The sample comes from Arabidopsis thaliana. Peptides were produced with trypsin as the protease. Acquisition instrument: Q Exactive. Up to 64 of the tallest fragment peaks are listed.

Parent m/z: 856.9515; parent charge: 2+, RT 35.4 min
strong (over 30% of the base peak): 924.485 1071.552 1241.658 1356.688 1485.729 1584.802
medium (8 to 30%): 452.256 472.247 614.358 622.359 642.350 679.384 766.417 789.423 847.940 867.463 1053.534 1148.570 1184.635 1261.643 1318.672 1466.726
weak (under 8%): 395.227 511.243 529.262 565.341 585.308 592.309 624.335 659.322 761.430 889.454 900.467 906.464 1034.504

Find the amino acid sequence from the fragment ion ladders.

With m/z 856.9515 and charge 2+, the precursor has a neutral mass of 1711.888 Da.

The y-ion series, read from the C-terminus, with a start of 19.018 (water plus a proton):
y? 395.227: +376.209 = residues not identified by this step
y? 452.256: +57.029 = G
y? 565.341: +113.085 = L/I
y? 622.359: +57.018 = G
y? 679.384: +57.025 = G
y? 766.417: +87.033 = S
y? 867.463: +101.046 = T
y? 924.485: +57.022 = G
y? 1071.552: +147.067 = F
y? 1184.635: +113.083 = L/I
y? 1241.658: +57.023 = G
y? 1356.688: +115.030 = D
y? 1485.729: +129.041 = E
y? 1584.802: +99.073 = V
Interval from the last y ion to the full peptide (MH+): 128.09 = K

b ladder, read from the N-terminal end, beginning with a proton (1.007):
b? 472.247: +471.240 = residues not identified by this step
b? 529.262: +57.015 = G
b? 642.350: +113.088 = L/I
b? 789.423: +147.073 = F
b? 1034.504: +245.081 = tentatively M + N, order unknown
b? 1261.643: +227.139 = tentatively A + R, or L/I + N, or Q + V, order unknown
b? 1318.672: +57.029 = G
From the final b ion to the full peptide (MH+, water subtracted): 376.21 = residues not identified by this step

That gives KVEDGLFGTSGGLG<gap 376.209>; these steps do not settle the rest. Mass does not tell L from I, so L stands for either.

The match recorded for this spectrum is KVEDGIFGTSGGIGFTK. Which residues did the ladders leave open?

FTK weighs 376.211, for the gap of 376.209.
The peptide's calculated mass is 1711.878 Da.

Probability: 0.99
Peak identities:
y3 +FTK	395.227
y4 +G	452.256
y5 +I	565.341
y6 +G	622.359
y7 +G	679.384
y8 +S	766.417
y9 +T	867.463
y10 +G	924.485
y11 +F	1071.552
y12 +I	1184.635
y13 +G	1241.658
y14 +D	1356.688
y15 +E	1485.729
y16 +V	1584.802
b4	472.247
b5 +G	529.262
b6 +I	642.350
b7 +F	789.423
b10 +GTS	1034.504
b12 +GG	1148.570
b13 +I	1261.643
b14 +G	1318.672
y10-H2O	906.464
y11-H2O	1053.534
b6-H2O	624.335
a6	614.358
prec-H2O(2+)	847.940